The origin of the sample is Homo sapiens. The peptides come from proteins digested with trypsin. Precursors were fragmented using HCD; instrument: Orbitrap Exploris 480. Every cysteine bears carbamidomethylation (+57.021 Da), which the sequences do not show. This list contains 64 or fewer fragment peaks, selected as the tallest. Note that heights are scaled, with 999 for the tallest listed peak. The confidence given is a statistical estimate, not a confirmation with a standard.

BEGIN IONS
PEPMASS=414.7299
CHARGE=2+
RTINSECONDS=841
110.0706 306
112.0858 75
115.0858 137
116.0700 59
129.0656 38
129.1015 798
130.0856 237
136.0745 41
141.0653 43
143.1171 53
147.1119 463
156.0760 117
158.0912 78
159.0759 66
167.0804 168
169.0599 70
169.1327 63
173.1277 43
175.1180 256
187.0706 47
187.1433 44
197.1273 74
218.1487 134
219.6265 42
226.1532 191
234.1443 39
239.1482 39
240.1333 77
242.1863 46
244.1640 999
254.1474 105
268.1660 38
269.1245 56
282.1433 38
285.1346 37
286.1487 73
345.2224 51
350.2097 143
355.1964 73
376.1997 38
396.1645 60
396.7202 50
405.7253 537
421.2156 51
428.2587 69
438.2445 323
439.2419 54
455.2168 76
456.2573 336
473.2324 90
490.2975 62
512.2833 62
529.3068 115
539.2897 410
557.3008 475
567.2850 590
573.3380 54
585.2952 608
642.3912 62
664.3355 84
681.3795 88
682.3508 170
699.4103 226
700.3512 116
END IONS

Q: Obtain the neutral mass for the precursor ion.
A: In daltons, 827.445, from (m/z − 1.00728) × 2.

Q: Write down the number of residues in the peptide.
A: Residue count: 7.

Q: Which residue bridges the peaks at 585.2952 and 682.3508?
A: The gap equals 97.0556 and corresponds to proline (P), which has a residue mass of 97.0528.

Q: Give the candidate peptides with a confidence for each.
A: EGIREPK
P(correct): 99%

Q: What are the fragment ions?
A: 112.0858: immonium R-NH3 | 129.1015: y1-H2O | 130.0856: y1-NH3 | 147.1119: y1 | 159.0759: a2 | 169.0599: b2-H2O | 187.0706: b2 | 219.6265: b4-H2O++ | 226.1532: y2-H2O | 244.1640: y2 | 282.1433: b3-H2O | 286.1487: internal RE | 350.2097: y6++ | 355.1964: y3-H2O | 405.7253: parent-H2O++ | 428.2587: a4 | 438.2445: b4-H2O | 456.2573: b4 | 512.2833: y4-NH3 | 529.3068: y4 | 557.3008: a5 | 567.2850: b5-H2O | 585.2952: b5 | 642.3912: y5 | 664.3355: b6-H2O | 682.3508: b6 | 699.4103: y6